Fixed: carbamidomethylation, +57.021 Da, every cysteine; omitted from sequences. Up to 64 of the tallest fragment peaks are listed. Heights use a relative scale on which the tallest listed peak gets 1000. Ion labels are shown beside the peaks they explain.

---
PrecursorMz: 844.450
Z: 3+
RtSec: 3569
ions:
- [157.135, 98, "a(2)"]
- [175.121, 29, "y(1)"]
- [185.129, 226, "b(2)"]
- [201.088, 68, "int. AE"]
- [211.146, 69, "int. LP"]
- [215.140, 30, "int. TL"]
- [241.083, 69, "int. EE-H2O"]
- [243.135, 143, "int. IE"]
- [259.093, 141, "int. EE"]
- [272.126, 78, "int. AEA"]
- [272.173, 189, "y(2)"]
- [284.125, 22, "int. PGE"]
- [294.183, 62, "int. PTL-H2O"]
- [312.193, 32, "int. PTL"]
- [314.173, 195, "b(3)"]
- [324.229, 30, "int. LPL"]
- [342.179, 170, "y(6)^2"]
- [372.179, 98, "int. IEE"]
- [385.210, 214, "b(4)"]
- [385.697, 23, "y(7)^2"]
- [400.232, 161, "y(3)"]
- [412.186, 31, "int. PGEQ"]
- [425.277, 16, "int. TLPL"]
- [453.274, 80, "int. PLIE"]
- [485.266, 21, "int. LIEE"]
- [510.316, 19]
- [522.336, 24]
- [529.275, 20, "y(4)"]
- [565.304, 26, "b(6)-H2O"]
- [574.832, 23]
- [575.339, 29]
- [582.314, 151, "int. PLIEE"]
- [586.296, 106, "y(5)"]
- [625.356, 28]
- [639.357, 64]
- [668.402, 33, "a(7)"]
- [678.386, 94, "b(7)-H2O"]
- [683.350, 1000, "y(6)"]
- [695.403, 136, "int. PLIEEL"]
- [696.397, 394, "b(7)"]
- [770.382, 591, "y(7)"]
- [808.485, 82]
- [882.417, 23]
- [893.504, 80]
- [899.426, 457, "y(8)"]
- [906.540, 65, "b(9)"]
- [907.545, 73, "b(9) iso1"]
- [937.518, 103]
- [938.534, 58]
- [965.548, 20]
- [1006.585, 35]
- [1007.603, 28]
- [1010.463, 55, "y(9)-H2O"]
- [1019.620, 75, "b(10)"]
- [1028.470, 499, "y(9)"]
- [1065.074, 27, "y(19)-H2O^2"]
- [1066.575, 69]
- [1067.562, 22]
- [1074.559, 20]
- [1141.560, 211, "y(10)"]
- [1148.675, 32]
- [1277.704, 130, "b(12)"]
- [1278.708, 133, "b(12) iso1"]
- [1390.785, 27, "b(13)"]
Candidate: LAEAPTLPLIEELLEESPGEQPR, 0.99
Mods: none | Calculated mass: 2530.3166 Da | Bond coverage: 17 of 22 | Protein match: Bone morphogenetic protein 15 (BMP15, O95972) | Species: Homo sapiens | Neutral mass: 2530.328 Da

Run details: This sample is of Homo sapiens origin. Fragmentation by HCD.